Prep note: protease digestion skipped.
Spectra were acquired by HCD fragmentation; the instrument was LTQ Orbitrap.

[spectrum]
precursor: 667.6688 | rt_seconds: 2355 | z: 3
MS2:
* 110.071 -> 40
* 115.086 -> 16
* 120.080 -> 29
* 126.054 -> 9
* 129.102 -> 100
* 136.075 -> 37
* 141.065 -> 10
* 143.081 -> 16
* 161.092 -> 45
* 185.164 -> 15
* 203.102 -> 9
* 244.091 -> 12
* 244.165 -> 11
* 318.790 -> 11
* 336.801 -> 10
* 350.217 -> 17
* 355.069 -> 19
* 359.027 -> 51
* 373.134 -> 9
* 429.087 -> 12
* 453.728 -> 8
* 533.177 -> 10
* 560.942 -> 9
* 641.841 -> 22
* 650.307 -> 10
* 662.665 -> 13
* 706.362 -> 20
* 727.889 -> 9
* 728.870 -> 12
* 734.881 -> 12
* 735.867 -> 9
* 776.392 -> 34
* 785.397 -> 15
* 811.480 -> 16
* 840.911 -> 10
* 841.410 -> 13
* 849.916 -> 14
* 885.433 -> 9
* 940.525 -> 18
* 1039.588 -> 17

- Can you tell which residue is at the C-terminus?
  That is alanine (A).

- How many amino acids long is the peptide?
  A total of 19 residues.

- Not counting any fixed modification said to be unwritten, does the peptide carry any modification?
  No modification to report.

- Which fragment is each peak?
  161.092 y2
110.071 Imm-H
776.392 b14-18^2+
120.080 Imm-F
641.841 b11^2+
706.362 b12^2+
940.525 b8
1039.588 b9
350.217 b3
811.480 b7
143.081 y2-18
185.164 a2
785.397 b14^2+
849.916 b15^2+
841.410 b15-17^2+
244.091 NE internal
734.881 b13^2+
840.911 b15-18^2+
885.433 b16^2+
373.134 NEE internal

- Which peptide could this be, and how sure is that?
  IVHKSFVEVNEEGTEAAAA
Estimated probability: 0.99

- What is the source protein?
  Leukocyte elastase inhibitor (SERPINB1, P30740), residues 318 to 336.

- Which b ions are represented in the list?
  b3, b7, b8, b9, b11, b12, b13, b14, b15 and b16.

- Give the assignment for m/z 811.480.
  m/z 811.480 is due to b7, that is, the first 7 residues (IVHKSFV), charge 1+.

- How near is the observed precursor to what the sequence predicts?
  Since the calculated m/z is 667.6690, the error works out to -0.3 ppm.